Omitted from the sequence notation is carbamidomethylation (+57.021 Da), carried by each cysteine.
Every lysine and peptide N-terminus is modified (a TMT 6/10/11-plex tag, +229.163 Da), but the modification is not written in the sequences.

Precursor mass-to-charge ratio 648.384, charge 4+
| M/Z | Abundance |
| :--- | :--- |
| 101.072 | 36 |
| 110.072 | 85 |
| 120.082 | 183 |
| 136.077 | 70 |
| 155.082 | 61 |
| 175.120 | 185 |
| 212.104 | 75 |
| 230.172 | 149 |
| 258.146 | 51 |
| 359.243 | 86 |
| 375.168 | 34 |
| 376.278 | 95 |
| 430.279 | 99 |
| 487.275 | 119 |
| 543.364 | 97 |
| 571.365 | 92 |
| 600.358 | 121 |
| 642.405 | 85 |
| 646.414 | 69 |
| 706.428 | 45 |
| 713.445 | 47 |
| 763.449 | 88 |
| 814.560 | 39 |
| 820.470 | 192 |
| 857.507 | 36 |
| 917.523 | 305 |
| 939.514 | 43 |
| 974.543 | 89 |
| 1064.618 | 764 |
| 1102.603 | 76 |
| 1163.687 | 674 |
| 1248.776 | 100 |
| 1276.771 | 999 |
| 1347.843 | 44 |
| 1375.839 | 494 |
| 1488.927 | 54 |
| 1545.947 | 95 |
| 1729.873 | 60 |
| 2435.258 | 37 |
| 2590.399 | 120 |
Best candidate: SKQFDVLVIGAGPGGYIAAIR
Confidence: secure
Modified residues: only the fixed ones
Monoisotopic mass: 2589.5048 Da
Explained intensity: 82%
Bonds covered: 15 of 20
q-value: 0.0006
Precursor neutral mass: 2589.507 Da
Ion assignments: {"b7": 1276.771, "b5": 1064.618, "b6": 1163.687, "b8": 1375.839, "y9": 917.523, "y8": 820.470, "y1": 175.120, "imm. F": 120.082, "cleaved tag": 230.172, "a7": 1248.776, "y4": 430.279, "y5": 543.364, "b10": 1545.947, "y10": 974.543, "y7": 763.449, "y3": 359.243, "y12": 1102.603, "int. GPG": 212.104, "imm. Y": 136.077, "int. GP": 155.082, "b9": 1488.927, "y6": 706.428, "a8": 1347.843, "imm. Q": 101.072, "int. PGGY": 375.168}

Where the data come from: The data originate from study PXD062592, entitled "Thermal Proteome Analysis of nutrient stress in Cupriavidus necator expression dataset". Sample: Cupriavidus necator H16. Conditions of this sample: strain: H16; material: cells. The protease here was trypsin. MS/MS acquired on Q Exactive. Fragment peaks have been charge-reduced to 1+ wherever their charge could be determined.